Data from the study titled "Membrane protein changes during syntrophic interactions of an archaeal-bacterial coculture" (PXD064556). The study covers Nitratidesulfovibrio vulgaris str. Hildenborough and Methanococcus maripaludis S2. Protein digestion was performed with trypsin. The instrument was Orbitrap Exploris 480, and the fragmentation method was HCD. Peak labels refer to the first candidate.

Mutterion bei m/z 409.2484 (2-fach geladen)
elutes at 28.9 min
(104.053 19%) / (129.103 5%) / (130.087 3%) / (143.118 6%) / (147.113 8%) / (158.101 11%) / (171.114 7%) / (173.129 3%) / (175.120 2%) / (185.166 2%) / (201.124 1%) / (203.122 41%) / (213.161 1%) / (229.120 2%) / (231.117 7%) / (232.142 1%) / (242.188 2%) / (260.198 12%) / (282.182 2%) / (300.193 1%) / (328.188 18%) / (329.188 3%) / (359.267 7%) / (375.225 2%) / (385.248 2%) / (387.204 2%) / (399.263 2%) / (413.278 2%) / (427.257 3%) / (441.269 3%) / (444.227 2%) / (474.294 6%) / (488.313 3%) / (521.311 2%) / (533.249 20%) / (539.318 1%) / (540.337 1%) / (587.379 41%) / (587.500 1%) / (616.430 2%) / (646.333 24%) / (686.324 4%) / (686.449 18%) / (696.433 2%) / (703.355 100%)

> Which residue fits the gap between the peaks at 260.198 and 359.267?
A residue mass of 99.068, that of valine (V), matches the observed gap of 99.069.

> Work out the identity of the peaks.
imm(M): 104.05
y1-18: 129.10
y1-17: 130.09
y1: 147.11
a2: 203.12
b2: 231.12
y2-18: 242.19
y2: 260.20
internal-VLD: 328.19
y3: 359.27
internal-VLDV: 427.26
internal-LDVL: 441.27
y4: 474.29
y5: 587.38
y6: 686.45

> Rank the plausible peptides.
  MVLDVLK (secure, 99%)

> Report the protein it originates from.
DUF211 domain-containing protein (MMP0429, Q6M042, Methanococcus maripaludis), residues 7 to 13.

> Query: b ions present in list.
b2.